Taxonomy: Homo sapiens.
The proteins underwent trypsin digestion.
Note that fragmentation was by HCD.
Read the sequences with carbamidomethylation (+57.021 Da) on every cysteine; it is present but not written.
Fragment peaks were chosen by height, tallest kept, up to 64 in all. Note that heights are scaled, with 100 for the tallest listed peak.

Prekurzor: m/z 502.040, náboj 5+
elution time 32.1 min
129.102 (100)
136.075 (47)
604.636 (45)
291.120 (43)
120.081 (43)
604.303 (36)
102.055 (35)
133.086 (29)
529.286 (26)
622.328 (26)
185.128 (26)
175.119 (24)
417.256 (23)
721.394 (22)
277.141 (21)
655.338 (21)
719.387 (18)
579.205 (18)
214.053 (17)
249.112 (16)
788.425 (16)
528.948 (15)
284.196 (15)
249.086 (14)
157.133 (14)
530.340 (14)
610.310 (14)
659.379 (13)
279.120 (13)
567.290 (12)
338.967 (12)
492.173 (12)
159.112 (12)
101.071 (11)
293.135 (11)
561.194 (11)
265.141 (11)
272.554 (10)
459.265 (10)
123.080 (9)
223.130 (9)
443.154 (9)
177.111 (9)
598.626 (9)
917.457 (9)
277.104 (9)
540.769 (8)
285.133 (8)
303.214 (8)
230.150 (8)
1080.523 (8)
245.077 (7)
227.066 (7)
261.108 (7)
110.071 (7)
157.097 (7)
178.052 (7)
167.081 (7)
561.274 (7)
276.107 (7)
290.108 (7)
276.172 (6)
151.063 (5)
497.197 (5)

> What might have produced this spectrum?
TM[+15.9949]QDSVEDFKTKYEEEINKR
Chance of being right: 0.99
Alternative assignments: nothing close

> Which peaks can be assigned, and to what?
101.07,imm(Q)
102.06,imm(E)
120.08,imm(F)
136.08,imm(Y)
175.12,y1
249.09,b2
303.21,y2
417.26,y3
492.17,b4
528.95,y12^3
529.29,y12^3+i
530.34,y4
540.77,y8^2
561.19,b5-H2O
567.29,y13^3
579.21,b5
610.31,y14^3
655.34,y10^2
659.38,y5
719.39,y11^2
788.43,y6
917.46,y7
1080.52,y8